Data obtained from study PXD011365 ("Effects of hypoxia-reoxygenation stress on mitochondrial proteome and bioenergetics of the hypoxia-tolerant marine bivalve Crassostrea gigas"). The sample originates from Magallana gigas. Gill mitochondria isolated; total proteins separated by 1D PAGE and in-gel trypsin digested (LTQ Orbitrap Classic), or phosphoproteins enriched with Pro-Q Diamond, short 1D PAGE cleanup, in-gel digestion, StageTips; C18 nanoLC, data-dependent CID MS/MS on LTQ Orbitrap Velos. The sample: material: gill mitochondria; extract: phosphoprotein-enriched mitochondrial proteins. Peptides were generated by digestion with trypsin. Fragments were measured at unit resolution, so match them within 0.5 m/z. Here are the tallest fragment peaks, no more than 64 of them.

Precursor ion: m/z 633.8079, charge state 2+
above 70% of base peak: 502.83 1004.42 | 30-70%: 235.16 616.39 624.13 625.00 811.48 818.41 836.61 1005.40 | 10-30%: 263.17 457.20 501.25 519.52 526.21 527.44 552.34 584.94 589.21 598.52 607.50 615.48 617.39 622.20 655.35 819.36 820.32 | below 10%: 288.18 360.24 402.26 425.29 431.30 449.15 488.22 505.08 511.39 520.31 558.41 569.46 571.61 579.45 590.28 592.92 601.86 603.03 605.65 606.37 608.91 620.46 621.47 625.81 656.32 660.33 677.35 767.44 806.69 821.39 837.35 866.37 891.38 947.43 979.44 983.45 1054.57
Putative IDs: {"YVGEYETHLR": "99%"}
Modified residues: none; Calculated mass: 1265.6041 Da; Error: -2.2 ppm; Matched intensity: 49%; Observed mass: 1265.601 Da; Residues the ladder does not order: L9-R10
Labelled peaks:
mz,ion
235.16,a2
263.17,b2
288.18,y2
425.29,y3
431.30,b4-18
449.15,b4
502.83,y8^2
526.21,y4
552.34,y9^2
625.00,parent-18^2
655.35,y5
656.32,y5+i
818.41,y6
819.36,y6+i
947.43,y7
979.44,b8
1004.42,y8
1005.40,y8+i